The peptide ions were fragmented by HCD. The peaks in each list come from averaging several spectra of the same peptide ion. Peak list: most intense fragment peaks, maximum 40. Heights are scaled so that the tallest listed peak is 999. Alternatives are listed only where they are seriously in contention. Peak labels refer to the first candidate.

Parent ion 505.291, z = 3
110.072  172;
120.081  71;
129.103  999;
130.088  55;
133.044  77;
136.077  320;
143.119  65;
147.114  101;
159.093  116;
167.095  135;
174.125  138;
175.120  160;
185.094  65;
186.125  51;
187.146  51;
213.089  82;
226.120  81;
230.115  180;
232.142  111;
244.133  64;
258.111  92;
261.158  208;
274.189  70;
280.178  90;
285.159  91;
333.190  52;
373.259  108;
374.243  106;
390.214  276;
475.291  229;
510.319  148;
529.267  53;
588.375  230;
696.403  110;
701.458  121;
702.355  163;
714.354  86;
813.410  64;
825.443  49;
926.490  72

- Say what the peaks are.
  y(1) = 147.114, y(2) = 261.158, y(3) = 374.243, y(4) = 475.291, y(5) = 588.375, y(6) = 701.458, b(2) = 285.159, b(6) = 714.354, b(7) = 813.410, b(8) = 926.490, y(1)-NH3 = 130.088, y(2)-NH3 = 244.133, a(1) = 129.103, internal-GK = 186.125

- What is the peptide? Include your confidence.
  [Carbamidomethyl]-VQGKDEVILTLNK
Match probability: 0.90